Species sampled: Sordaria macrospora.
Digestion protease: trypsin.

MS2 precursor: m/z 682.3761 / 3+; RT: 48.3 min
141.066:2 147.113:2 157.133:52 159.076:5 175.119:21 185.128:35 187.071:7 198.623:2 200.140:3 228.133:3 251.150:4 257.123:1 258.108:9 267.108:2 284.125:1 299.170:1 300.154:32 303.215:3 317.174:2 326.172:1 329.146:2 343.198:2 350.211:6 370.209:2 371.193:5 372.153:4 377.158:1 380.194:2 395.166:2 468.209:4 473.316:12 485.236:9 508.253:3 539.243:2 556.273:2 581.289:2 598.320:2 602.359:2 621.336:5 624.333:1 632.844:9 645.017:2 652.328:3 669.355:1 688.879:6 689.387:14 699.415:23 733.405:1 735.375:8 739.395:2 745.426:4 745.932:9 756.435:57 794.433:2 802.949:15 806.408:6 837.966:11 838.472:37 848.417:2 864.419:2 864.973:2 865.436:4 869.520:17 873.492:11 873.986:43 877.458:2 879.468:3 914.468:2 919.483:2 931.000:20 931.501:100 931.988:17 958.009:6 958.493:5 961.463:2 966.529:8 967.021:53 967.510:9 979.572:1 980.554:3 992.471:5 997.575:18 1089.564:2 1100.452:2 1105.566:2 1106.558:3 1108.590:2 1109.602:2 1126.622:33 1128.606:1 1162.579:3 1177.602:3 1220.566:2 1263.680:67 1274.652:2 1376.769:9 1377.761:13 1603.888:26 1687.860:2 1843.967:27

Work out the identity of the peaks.
175.119: y1, 303.215: y2, 473.316: y4, 602.359: y5, 699.415: y6, 350.211: y6^2, 756.435: y7, 869.520: y8, 997.575: y9, 1126.622: y10, 1263.680: y11, 1376.769: y12, 688.879: y12^2, 745.426: y13^2, 1603.888: y14, 837.966: y15^2, 873.492: y16^2, 931.000: y17^2, 966.529: y18^2, 185.128: b2, 300.154: b3, 371.193: b4, 556.273: b6, 669.355: b7, 200.140: y3-NH3^2, 370.209: y7-NH3^2, 979.572: y9-H2O, 980.554: y9-NH3, 1109.602: y10-NH3, 864.973: y16-NH3^2, 1843.967: y17-NH3, 958.009: y18-NH3^2, 539.243: b6-NH3, 652.328: b7-NH3, 806.408: b16-H2O^2, 157.133: a2, 343.198: a4, 159.076: internal-AD-CO, 187.071: internal-AD, 228.133: internal-NL, 251.150: internal-LH, 257.123: internal-AAN, 258.108: internal-EQ, 267.108: internal-HE, 284.125: internal-GPE, 299.170: internal-ANL, 329.146: internal-ADAA, 372.153: internal-DAAN, 377.158: internal-HEQ-H2O, 380.194: internal-LHE, 395.166: internal-HEQ, 508.253: internal-LHEQ, 1377.761: y12 isotope

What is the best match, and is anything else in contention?
LADAANLLHEQLGPEGIKR
Match confidence: 99%

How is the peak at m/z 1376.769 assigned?
The peak at m/z 1376.769 is the ion y12, which here means the last 12 residues (LHEQLGPEGIKR), charge 1+.

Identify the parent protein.
Alpha/beta hydrolase fold-3 domain-containing protein (SMACR_03885, A0A8S8ZKD8), residues 89 to 107.

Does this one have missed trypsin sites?
1 left uncut: after K18.

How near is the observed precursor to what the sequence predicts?
Calc. m/z 682.3761, error 0.0 ppm.